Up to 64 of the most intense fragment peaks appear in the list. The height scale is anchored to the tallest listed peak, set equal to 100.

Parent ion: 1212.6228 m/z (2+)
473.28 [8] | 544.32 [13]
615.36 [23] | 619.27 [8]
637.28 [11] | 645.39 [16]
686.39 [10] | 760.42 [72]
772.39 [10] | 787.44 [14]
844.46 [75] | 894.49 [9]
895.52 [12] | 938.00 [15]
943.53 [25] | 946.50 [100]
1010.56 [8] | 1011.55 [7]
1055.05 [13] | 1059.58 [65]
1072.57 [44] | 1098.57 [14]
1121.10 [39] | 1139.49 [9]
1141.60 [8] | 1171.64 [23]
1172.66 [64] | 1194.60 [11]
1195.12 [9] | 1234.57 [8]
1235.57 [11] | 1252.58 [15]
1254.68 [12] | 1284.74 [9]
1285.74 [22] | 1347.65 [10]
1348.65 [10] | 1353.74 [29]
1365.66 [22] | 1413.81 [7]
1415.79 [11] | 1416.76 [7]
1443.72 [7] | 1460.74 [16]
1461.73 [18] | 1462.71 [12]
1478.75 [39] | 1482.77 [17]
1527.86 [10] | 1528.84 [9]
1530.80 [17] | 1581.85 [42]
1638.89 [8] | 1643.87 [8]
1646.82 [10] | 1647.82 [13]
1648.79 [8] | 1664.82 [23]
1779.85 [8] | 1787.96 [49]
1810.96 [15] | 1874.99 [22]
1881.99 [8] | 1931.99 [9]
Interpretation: DLSSFSPYNQILLWDGSLIAGK (0.99)
Calculated mass: 2423.2373 Da; Bond coverage: 12 of 21; Observed mass: 2423.231 Da; Residues whose order the peaks leave open: D1-L2, S4-F5, P7-Y8, G16-K22
Annotation: b6-H2O+ at 619.27; b6+ at 637.28; y7+ at 645.39; y8+ at 760.42; y16++ at 894.49; y17++ at 938.00; y9+ at 946.50; y19++ at 1055.05; y10+ at 1059.58; y20++ at 1098.57; b10+ at 1139.49; y11+ at 1172.66; b11-H2O+ at 1234.57; b11-NH3+ at 1235.57; b11+ at 1252.58; y12+ at 1285.74; b12-H2O+ at 1347.65; b12-NH3+ at 1348.65; b12+ at 1365.66; y13+ at 1413.81; b13-H2O+ at 1460.74; b13-NH3+ at 1461.73; b13+ at 1478.75; y14+ at 1527.86; b14-H2O+ at 1646.82; b14-H2O+ isotope at 1647.82; b14+ at 1664.82; b15+ at 1779.85; y16+ at 1787.96; y17+ at 1874.99

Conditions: Proteins were subjected to digestion with trypsin. Measured on LTQ Orbitrap Velos (CID).